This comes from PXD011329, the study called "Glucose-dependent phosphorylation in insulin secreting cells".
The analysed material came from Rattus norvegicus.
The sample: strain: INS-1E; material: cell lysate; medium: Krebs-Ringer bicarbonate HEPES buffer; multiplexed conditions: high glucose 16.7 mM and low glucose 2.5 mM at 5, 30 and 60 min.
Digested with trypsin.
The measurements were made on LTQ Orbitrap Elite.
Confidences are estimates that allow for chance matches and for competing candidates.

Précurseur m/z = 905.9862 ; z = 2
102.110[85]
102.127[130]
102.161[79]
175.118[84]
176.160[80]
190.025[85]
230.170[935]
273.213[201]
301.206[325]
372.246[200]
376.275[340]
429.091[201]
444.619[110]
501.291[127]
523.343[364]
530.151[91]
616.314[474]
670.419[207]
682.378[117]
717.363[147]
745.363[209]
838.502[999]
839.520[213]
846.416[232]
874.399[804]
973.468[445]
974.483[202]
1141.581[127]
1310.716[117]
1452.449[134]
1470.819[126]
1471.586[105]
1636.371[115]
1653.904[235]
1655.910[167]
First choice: (tmt)-AAEDEEVPAFFK(tmt)
Match confidence: very high, 99%
Other contenders: nothing close
Mods: a TMT 6/10/11-plex tag on the N-terminus and a TMT 6/10/11-plex tag on K12 | Monoisotopic mass: 1809.9555 Da | Mass error: +1.3 ppm | Share of listed intensity explained: 67% | Bond coverage: 10 of 11 | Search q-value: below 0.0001 | Protein: Dihydropyrimidinase-related protein 2 (Dpysl2, A0A8I6ANE0) | Organism: Rattus norvegicus
Fragment ions:
102.110[85] "unknown"
102.127[130] "unknown"
102.161[79] "unknown"
175.118[84] "unknown"
176.160[80] "unknown"
190.025[85] "unknown"
230.170[935] "cleaved tag"
273.213[201] "a1"
301.206[325] "b1"
372.246[200] "b2"
376.275[340] "y1"
429.091[201] "unknown"
444.619[110] "unknown"
501.291[127] "b3"
523.343[364] "y2"
530.151[91] "unknown"
616.314[474] "b4"
670.419[207] "y3"
682.378[117] "unknown"
717.363[147] "a5"
745.363[209] "b5"
838.502[999] "y5"
839.520[213] "unknown"
846.416[232] "unknown"
874.399[804] "b6"
973.468[445] "b7"
974.483[202] "unknown"
1141.581[127] "unknown"
1310.716[117] "unknown"
1452.449[134] "unknown"
1470.819[126] "unknown"
1471.586[105] "unknown"
1636.371[115] "unknown"
1653.904[235] "unknown"
1655.910[167] "unknown"